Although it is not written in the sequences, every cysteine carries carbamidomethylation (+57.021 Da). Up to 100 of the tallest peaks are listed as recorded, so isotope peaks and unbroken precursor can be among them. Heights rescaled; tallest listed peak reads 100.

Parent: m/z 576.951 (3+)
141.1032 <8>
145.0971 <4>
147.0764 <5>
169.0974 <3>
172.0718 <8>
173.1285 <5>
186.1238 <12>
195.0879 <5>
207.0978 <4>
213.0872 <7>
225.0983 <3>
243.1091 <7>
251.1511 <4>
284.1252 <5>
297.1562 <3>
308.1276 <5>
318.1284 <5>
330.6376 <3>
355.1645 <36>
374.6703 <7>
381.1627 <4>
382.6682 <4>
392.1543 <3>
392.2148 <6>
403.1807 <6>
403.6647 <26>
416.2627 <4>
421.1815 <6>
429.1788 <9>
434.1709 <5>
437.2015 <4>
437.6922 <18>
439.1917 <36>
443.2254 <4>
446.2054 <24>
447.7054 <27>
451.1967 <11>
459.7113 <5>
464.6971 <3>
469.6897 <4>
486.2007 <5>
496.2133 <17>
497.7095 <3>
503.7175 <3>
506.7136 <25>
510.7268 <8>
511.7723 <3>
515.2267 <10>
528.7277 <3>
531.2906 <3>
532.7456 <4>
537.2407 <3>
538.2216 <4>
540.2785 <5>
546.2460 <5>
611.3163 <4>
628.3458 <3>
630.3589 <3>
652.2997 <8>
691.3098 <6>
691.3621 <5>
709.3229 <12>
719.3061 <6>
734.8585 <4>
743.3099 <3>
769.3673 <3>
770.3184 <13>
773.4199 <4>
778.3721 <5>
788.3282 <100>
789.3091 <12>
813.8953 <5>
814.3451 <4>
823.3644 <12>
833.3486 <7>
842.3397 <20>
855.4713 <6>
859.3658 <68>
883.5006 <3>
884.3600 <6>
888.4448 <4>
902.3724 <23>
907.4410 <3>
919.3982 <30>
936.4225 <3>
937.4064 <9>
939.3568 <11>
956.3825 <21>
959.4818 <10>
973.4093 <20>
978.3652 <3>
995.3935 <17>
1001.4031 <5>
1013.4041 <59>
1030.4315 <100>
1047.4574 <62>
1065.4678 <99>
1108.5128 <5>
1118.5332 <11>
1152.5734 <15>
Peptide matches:
1. APDAKQPNTDLGEGKTS	65%
Neutral mass: 1727.831 Da
Fragment ions: 207.10 -> y2, 392.21 -> y4, 691.36 -> y7, 907.44 -> y9, 1118.53 -> y11, 169.10 -> b2, 284.13 -> b3, 355.16 -> b4, 611.32 -> b6, 297.16 -> b6-18^2, 141.10 -> a2

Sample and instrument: The sample derives from Caenorhabditis elegans. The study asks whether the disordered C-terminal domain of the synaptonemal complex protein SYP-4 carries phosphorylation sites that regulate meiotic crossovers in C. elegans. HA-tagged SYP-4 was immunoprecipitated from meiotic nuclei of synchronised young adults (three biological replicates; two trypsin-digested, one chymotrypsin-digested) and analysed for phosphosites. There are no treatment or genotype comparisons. The sample: strain: syp-4::ha(ie29); gfp::cosa-1(meIs8); genotype: HA-tagged SYP-4, GFP-tagged COSA-1; material: meiotic nuclei from germline; time: young adult (48 hours after L1); medium: peptone-enriched nematode growth medium with E. coli OP50; treatment: bait: anti-HA antibody (SYP-4::HA); extract: anti-HA immunoprecipitation, in-gel digestion. Proteins were cut into peptides with chymotrypsin.